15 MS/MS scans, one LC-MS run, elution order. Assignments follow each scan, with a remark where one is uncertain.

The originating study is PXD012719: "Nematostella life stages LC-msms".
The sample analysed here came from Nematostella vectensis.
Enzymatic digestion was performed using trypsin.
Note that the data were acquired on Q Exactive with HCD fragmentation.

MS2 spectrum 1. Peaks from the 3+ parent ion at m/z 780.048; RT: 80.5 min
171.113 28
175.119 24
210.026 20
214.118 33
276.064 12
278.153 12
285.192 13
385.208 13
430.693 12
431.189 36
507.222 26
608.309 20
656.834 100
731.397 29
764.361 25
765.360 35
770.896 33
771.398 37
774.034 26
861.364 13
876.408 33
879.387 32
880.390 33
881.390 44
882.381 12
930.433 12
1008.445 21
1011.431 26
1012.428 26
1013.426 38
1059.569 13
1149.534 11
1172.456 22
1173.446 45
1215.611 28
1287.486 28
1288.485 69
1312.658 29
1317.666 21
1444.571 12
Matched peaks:
  430.693 b8-H2O++
  431.189 b8-NH3++
  608.309 y11++
  656.834 y12++
  774.034 parent-NH3+++
  861.364 b8-NH3
  1008.445 b9-NH3
  1215.611 y11
  1312.658 y12
Likeliest peptide: QSHMTGVHFPPTEEAVAELEK with an M+1 precursor
Confidence in the match: 60%
Other possibilities: something else (40%)

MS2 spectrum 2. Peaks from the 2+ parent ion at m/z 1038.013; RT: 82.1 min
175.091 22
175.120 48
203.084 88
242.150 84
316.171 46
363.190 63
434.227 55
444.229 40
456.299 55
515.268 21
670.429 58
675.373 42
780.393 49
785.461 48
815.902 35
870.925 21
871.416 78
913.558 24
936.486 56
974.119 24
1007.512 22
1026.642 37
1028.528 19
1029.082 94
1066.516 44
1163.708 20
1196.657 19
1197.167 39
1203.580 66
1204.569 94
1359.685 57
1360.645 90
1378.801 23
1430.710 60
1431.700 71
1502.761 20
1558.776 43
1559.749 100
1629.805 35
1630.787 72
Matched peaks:
  175.091 a2
  203.084 b2
  316.171 b3
  363.190 y3
  434.227 y4
  444.229 b4
  515.268 b5
  675.373 y6
  870.925 y17-NH3++
  1007.512 b11
  1066.516 y9
  1203.580 y10
  1359.685 y12
  1430.710 y13
  1558.776 y15
  1629.805 y16
Likeliest peptide: AMIQAGAAGVHFEDQLASEK with an M+2 precursor
Confidence in the match: 99%
Elemental formula: C89H141N25O30S | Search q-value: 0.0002 | Taxon: Nematostella vectensis

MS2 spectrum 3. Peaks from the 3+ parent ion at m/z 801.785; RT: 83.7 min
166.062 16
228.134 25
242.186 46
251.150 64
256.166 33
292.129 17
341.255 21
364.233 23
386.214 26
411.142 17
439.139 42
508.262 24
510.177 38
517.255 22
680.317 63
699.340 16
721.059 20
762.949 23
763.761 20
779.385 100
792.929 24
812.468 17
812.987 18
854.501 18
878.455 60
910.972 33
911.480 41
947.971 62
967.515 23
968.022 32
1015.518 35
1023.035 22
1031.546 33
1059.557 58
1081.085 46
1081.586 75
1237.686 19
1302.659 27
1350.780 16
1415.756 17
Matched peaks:
  228.134 VQ internal
  242.186 b2
  251.150 LH internal
  341.255 b3
  386.214 y3
  508.262 y8++
  517.255 y4
  680.317 y5
  721.059 y18+++
  762.949 b13++
  763.761 y19+++
  779.385 y6
  878.455 y7
  910.972 y15++
  911.480 y15++ isotope
  967.515 y16++
  968.022 y16++ isotope
  1015.518 y8
  1023.035 y17-NH3++
  1031.546 y17++
  1081.085 y18++
  1081.586 y18++ isotope
  1302.659 y11
  1415.756 y12
Likeliest peptide: IKVQINYKLSSLHVVYMPNR with an M+1 precursor
Confidence in the match: 99%
Elemental formula: C110H180N30O28S | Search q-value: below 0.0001 | Taxon: Nematostella vectensis

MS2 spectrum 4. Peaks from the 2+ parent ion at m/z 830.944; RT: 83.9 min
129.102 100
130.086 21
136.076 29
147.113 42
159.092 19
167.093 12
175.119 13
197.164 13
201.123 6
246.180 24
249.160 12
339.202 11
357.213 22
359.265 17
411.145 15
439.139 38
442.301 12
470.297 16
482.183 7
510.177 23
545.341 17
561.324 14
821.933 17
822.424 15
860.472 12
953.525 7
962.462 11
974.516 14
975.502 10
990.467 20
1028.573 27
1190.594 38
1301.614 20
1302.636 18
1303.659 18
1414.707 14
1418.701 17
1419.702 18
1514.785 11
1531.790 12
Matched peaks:
  129.102 y1-H2O
  130.086 y1-NH3
  147.113 y1
  201.123 IS internal
  246.180 y2
  339.202 b3-H2O
  357.213 b3
  359.265 y3
  442.301 a4
  470.297 b4
  561.324 y5
  821.933 parent-NH3++
  860.472 y8
  974.516 y9
  1190.594 y11
  1301.614 b12
  1414.707 b13
  1418.701 y13
  1419.702 y13 isotope
  1531.790 y14
Likeliest peptide: KLDISENGLESDLVK with an M+1 precursor
Confidence in the match: 99%
Elemental formula: C71H122N18O27 | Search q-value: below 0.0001 | Taxon: Nematostella vectensis

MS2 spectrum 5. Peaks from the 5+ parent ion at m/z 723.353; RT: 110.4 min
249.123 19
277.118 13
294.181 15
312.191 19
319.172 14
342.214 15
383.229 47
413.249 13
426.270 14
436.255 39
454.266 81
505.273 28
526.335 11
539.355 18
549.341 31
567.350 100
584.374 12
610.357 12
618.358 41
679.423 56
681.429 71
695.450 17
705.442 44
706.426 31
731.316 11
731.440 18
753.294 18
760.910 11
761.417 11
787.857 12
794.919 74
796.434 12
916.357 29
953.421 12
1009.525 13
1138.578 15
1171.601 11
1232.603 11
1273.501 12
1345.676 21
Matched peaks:
  249.123 a2
  277.118 b2
  731.316 b12++
  787.857 b13++
  794.919 y14++
  953.421 b16-H2O++
Likeliest peptide: FEQDLTHDKMTDIFN[Deamidated]SVSSQRPADVEVYIPK with an M+2 precursor
Confidence in the match: 50%
Other possibilities: FEQDLTHDKMTDIFNSVSSQRPADVEVYIPK with an M+3 precursor (10%); something else (40%)
Deamidation and a 13C precursor both add about 1 Da.

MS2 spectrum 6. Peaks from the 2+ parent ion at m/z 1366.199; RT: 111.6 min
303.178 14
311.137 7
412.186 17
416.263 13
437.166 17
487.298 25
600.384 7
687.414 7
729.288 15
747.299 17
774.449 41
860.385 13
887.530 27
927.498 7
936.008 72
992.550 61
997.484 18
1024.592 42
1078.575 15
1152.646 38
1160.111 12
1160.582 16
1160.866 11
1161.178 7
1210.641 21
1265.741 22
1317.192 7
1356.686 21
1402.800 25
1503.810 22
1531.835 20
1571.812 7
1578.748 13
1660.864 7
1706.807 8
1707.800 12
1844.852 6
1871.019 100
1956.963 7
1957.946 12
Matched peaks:
  303.178 y2
  311.137 b2
  412.186 b3
  416.263 y3
  437.166 TYGD internal
  487.298 y4
  600.384 y5
  687.414 y6
  729.288 b6-H2O
  747.299 b6
  774.449 y7
  860.385 b7
  887.530 y8
  927.498 y16-NH3++
  936.008 y16++
  992.550 y17++
  1024.592 y9
  1078.575 y19++
  1152.646 y10
  1160.111 y20++
  1210.641 y21++
  1265.741 y11
  1356.686 parent-H2O++
  1402.800 y12
  1531.835 y13
  1578.748 b13
  1660.864 y14
  1706.807 b14
  1707.800 b14 isotope
  1871.019 y16
  1956.963 b16
Likeliest peptide: FYTYGDIPLEEHLQHISSLALQR with an M+1 precursor
Confidence in the match: 99%
Elemental formula: C125H188N32O37 | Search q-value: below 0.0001

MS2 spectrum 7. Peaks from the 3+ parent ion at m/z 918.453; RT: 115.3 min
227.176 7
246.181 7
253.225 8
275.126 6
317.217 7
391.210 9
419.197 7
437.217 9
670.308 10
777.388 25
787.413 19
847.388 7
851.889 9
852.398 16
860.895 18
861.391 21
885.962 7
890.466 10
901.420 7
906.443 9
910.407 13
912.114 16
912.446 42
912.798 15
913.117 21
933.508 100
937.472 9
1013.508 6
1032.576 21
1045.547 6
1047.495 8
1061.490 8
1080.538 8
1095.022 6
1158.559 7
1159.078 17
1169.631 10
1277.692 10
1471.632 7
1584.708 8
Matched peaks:
  246.181 y2
  317.217 y3
  419.197 b4-H2O
  437.217 b4
  670.308 b12++
  851.889 b15-H2O++
  852.398 b15-H2O++ isotope
  860.895 b15++
  861.391 b15++ isotope
  901.420 b16-H2O++
  912.114 parent-H2O+++
  912.446 parent-NH3+++
  933.508 y9
  1032.576 y10
  1047.495 b10
  1158.559 y21++
  1169.631 y11
Likeliest peptide: ELGHGAYGYVYEMLHVPTSTVMAVK with an M+1 precursor
Confidence in the match: 90%
Elemental formula: C125H190N30O36S2 | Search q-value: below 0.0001 | Taxon: Nematostella vectensis

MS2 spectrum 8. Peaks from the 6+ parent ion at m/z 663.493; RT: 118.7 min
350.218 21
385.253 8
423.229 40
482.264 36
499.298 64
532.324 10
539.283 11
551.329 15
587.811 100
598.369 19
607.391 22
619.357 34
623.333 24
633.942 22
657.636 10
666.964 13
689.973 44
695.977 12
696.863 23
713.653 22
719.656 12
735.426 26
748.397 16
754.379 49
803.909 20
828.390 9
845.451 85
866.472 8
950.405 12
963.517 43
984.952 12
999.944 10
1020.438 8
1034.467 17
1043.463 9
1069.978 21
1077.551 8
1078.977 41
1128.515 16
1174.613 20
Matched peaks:
  350.218 b3
  482.264 y9++
  499.298 y5
  539.283 y10++
  587.811 y11++
  598.369 y6
  623.333 y12++
  633.942 b17+++
  666.964 b18+++
  695.977 b19+++
  696.863 y13++
  719.656 b20+++
  735.426 y7
  754.379 y14++
  803.909 y15++
  828.390 b7
  866.472 y8
  950.405 b17++
  963.517 y9
  999.944 b18++
  1034.467 b19-H2O++
  1043.463 b19++
  1069.978 b20-H2O++
  1077.551 y10
  1078.977 b20++
  1128.515 b10
  1174.613 y11
Likeliest peptide: IHVTFDDGDKVSHDMSDVSAVLVDFAPNPMHVPVGAR with an M+1 precursor
Confidence in the match: 99%
Elemental formula: C174H268N48O55S2 | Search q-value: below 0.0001 | Taxon: Nematostella vectensis

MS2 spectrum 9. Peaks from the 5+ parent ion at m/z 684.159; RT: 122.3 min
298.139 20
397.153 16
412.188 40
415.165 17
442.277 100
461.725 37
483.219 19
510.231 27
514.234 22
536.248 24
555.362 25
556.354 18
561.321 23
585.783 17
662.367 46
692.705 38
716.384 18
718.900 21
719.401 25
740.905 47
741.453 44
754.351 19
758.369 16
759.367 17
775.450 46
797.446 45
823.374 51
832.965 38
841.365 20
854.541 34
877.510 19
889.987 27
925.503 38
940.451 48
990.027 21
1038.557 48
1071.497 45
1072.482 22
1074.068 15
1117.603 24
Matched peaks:
  298.139 APE internal
  412.188 b8-H2O++
  442.277 y4
  461.725 b9-H2O++
  483.219 PEANA internal
  510.231 b5
  536.248 b10++
  555.362 y5
  585.783 b11++
  692.705 y20+++
  716.384 y21+++
  740.905 y14++
  754.351 b7
  797.446 y15++
  823.374 b8-H2O
  832.965 y16++
  889.987 y17++
  925.503 y18++
  940.451 b9
  990.027 y19++
  1038.557 y20++
  1071.497 b10
  1074.068 y21++
Likeliest peptide: HIDGSPFSVMVVAPEANAIGRPC[Carbamidomethyl]GVGLEIPGLR with an M+1 precursor
Confidence in the match: 90%
Elemental formula: C150H243N43O44S2 | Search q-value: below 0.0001 | Taxon: Nematostella vectensis

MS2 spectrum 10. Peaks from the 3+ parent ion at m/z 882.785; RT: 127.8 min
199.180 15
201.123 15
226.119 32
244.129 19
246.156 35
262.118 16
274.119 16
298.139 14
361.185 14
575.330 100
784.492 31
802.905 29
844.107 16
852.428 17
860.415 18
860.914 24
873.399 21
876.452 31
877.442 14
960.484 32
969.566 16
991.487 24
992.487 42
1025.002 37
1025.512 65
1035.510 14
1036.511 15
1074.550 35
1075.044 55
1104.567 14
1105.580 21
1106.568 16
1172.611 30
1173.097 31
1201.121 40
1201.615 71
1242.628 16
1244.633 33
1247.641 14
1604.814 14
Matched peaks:
  226.119 b2-H2O
  244.129 b2
  575.330 y5
  876.452 parent-NH3+++
  960.484 y16++
  992.487 y8-NH3
  1025.002 y17++
  1025.512 y17++ isotope
  1035.510 b18++
  1074.550 y18++
  1075.044 b19-H2O++
  1172.611 y20++
  1201.121 y21++
  1201.615 y21++ isotope
Likeliest peptide: DKGPVVETYIGFIESYRDPFGVR with an M+2 precursor
Confidence in the match: 90%
Elemental formula: C122H182N30O36 | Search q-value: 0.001 | Taxon: Nematostella vectensis

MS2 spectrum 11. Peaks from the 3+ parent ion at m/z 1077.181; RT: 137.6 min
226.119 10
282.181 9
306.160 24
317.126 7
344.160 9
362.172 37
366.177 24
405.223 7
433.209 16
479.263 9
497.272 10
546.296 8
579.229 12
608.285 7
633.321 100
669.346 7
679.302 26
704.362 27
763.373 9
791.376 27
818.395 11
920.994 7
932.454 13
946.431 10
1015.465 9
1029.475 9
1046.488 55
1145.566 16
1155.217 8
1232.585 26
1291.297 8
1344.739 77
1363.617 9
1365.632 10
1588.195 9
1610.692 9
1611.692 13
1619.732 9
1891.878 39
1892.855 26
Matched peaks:
  282.181 ALP internal
  306.160 y2
  317.126 C[Carbamidomethyl]GV internal
  344.160 b3-H2O
  362.172 b3
  405.223 y3
  433.209 PYTA internal
  546.296 PYTAL internal
  608.285 y11-NH3++
  633.321 y5
  704.362 y6
  791.376 b7
  818.395 y7
  932.454 y8
  946.431 y17++
  1029.475 y9-NH3
  1046.488 y9
  1145.566 y10
  1232.585 y11
  1363.617 y12
  1610.692 y14
  1611.692 y14 isotope
  1891.878 y17
Likeliest peptide: FDVIC[Carbamidomethyl]GVPYTALPIASC[Carbamidomethyl]MSVNNNAPMVMR with an M+2 precursor
Confidence in the match: 99%
Elemental formula: C139H223N37O41S5 | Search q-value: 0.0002 | Taxon: Nematostella vectensis

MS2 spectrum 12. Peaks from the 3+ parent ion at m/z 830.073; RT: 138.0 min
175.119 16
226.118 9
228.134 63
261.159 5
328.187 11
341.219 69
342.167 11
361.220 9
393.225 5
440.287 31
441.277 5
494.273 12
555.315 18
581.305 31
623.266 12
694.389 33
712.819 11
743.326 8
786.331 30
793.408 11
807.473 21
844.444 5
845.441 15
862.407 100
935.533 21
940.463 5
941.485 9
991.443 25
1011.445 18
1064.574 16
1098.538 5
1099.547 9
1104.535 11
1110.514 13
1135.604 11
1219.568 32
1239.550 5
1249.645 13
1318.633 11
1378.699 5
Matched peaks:
  175.119 y1
  393.225 y3
  494.273 y4
  581.305 y5
  623.266 b5
  694.389 y6
  712.819 b12++
  786.331 b6
  807.473 y7
  935.533 y8
  1011.445 b8
  1064.574 y9
  1110.514 b9
  1135.604 y10
  1239.550 b10
  1249.645 y11
  1378.699 y12
Likeliest peptide: [Carbamyl]-WAGHQYPQVENAEQLLSTAFR
Confidence in the match: 85%
Other possibilities: something else (15%)
Elemental formula: C111H162N32O34 | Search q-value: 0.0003 | Taxon: Nematostella vectensis

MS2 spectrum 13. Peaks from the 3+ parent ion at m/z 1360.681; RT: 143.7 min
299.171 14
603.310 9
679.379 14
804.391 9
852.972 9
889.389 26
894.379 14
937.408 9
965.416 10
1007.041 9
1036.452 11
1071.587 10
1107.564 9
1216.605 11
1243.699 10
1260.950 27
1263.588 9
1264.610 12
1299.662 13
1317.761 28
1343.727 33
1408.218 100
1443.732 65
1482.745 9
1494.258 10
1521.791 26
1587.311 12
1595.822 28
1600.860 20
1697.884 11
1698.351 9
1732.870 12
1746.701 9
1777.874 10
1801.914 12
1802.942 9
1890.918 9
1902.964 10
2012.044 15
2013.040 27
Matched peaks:
  299.171 b3
  603.310 PGTSFL internal
  679.379 y6
  889.389 b8
  1036.452 b9
  1263.588 b12
  1408.218 y26++
  1443.732 y27++
  1521.791 y29++
  1801.914 y16
  2012.044 y18
  2013.040 y18 isotope
Likeliest peptide: AINPEC[Carbamidomethyl]GFFGVAPGTSFLSNPIAMSTFQKDTIFTNVAK with an M+2 precursor
Confidence in the match: 60%
Other possibilities: something else (40%)

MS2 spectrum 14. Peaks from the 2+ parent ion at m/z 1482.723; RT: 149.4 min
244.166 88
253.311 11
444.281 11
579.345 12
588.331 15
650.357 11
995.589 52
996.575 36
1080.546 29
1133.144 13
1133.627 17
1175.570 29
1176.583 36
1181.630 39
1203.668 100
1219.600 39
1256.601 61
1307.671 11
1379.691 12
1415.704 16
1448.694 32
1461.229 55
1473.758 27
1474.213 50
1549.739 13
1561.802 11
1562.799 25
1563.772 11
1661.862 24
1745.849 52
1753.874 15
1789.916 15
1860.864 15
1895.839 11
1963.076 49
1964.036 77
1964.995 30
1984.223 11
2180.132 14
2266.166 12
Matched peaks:
  244.166 y2
  444.281 y4
  1219.600 b11
  1307.671 y23++
  1379.691 y25++
  1415.704 b13
  1448.694 y12
  1474.213 parent-NH3++
  1549.739 y13
  1745.849 y15
  1860.864 y16
Likeliest peptide: [Carbamyl]-YGSLNLDGLKDPVTPEAWNEMFSIPK
Confidence in the match: 30%
Other possibilities: something else (70%)

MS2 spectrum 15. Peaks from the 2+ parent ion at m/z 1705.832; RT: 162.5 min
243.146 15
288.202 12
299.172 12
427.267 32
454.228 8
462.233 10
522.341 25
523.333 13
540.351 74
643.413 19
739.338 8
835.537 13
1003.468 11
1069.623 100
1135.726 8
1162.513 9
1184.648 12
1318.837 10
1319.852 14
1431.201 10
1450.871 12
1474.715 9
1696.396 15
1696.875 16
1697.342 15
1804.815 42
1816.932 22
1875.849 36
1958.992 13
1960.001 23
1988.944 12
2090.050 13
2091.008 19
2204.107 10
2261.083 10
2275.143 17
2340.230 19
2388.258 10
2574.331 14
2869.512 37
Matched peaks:
  462.233 y3
  739.338 y5
  1003.468 b9
  1162.513 y8
  1474.715 b26++
  1804.815 y14
  1875.849 y15
  1988.944 y16
Likeliest peptide: LDFSSPENLFASLIAPTSNKDFFENYWEK with an M+1 precursor
Confidence in the match: 90%
Elemental formula: C159H225N35O49 | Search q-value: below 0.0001 | Taxon: Nematostella vectensis